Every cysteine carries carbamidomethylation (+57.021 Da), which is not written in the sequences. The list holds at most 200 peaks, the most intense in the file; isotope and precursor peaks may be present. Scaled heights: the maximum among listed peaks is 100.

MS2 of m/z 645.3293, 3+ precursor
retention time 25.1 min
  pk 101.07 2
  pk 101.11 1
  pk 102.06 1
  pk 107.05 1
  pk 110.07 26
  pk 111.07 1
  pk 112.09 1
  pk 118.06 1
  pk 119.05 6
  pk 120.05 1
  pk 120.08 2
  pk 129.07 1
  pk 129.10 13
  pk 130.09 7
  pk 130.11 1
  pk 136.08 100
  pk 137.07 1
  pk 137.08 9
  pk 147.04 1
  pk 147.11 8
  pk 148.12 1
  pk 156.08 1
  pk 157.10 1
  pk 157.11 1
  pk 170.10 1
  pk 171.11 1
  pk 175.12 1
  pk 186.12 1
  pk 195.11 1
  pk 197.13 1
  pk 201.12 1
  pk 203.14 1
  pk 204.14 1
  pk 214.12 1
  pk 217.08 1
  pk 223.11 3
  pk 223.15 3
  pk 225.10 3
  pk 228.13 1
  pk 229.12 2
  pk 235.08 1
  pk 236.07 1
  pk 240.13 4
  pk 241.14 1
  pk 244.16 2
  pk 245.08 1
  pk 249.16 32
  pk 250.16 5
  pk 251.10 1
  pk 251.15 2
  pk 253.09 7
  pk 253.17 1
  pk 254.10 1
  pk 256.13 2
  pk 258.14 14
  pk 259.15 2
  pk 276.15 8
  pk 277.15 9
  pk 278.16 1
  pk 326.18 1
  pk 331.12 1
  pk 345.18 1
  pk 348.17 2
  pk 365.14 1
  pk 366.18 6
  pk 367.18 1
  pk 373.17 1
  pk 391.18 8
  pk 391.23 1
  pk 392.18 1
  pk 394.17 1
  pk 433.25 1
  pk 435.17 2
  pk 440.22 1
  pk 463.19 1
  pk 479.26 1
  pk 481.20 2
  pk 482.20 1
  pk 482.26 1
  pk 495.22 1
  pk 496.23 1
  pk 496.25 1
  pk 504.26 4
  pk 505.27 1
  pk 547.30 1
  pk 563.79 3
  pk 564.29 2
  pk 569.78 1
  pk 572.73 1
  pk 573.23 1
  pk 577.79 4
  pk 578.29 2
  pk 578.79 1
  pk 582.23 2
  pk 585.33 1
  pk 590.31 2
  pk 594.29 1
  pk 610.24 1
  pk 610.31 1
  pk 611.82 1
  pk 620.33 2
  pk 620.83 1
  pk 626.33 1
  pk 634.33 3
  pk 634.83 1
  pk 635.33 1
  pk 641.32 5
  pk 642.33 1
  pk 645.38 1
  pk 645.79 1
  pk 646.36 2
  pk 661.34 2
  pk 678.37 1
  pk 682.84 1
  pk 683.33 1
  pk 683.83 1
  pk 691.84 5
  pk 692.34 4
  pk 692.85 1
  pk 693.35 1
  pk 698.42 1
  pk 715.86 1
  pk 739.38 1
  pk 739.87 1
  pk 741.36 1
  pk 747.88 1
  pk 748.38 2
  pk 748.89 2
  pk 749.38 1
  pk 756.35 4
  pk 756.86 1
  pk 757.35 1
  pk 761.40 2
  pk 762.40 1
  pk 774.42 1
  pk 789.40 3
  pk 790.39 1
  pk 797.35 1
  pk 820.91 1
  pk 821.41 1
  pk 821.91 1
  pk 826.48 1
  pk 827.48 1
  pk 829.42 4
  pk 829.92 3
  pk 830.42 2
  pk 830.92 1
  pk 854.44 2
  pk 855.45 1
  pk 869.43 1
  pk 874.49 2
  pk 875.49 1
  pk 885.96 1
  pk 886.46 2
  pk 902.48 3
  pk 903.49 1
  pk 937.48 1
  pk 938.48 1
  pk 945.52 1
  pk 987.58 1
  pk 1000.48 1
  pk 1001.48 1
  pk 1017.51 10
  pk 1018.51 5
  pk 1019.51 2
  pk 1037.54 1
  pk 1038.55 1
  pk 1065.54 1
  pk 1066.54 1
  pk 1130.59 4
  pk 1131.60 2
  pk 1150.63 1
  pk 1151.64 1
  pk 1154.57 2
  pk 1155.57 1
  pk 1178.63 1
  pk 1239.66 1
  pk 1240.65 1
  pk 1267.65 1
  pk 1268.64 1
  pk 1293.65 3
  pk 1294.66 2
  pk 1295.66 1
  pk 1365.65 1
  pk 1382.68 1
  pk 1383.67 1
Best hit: YLYLRNNQIDHIDEK, 99%
Molecular formula: C86H132N24O27; Mass error: -1.7 ppm; Share of listed intensity explained: 68%; Backbone bonds with an ion: 11 of 14; Measured neutral mass: 1932.966 Da
Annotation: 147.11 [y1], 276.15 [y2], 391.18 [y3], 504.26 [y4], 641.32 [y5], 756.35 [y6], 869.43 [y7], 747.88 [y12++], 829.42 [y13++], 885.96 [y14++], 277.15 [b2], 440.22 [b3], 937.48 [b7], 1065.54 [b8], 1178.63 [b9], 1293.65 [b10], 715.86 [b11++], 129.10 [y1-H2O], 130.09 [y1-NH3], 258.14 [y2-H2O], 373.17 [y3-H2O], 682.84 [y11-NH3++], 739.38 [y12-NH3++], 820.91 [b13-H2O++], 821.41 [b13-NH3++], 249.16 [a2], 1037.54 [a8], 1150.63 [a9], 201.12 [int(ID-CO)], 217.08 [int(DE-CO)], 223.15 [int(HI-CO)], 225.10 [int(DH-CO)], 229.12 [int(ID)], 245.08 [int(DE)], 251.15 [int(HI)], 253.09 [int(DH)], 366.18 [int(IDH)], 433.25 [int(YLR)], 479.26 [int(IDHI)], 481.20 [int(DHID)], 495.22 [int(HIDE)], 547.30 [int(YLRN)], 101.07 [Q immonium], 101.11 [K immonium], 102.06 [E immonium], 110.07 [H immonium], 112.09 [R-NH3 immonium], 136.08 [Y immonium], 111.07 [H immonium M+1], 130.11 [y1-H2O M+1], 137.08 [Y immonium M+1], 148.12 [y1 M+1], 250.16 [a2 M+1], 254.10 [int(DH) M+1], 259.15 [y2-H2O M+1], 278.16 [b2 M+1], 367.18 [int(IDH) M+1], 392.18 [y3 M+1], 482.20 [int(DHID) M+1], 496.23 [int(HIDE) M+1], 505.27 [y4 M+1], 642.33 [y5 M+1], 683.33 [y11-NH3++ M+1], 683.83 [y11-NH3++ M+2], 739.87 [y12-NH3++ M+1], 757.35 [y6 M+1], 821.91 [b13-NH3++ M+1], 829.92 [y13++ M+1], 830.42 [y13++ M+2], 830.92 [y13++ M+3], 886.46 [y14++ M+1], 938.48 [b7 M+1], 1038.55 [a8 M+1], 1066.54 [b8 M+1], 1151.64 [a9 M+1], 1294.66 [b10 M+1], 1295.66 [b10 M+2]

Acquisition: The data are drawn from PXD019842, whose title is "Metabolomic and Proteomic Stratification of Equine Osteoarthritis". The sample was obtained from Equus caballus. The digest was prepared with trypsin. The data come from Q Exactive.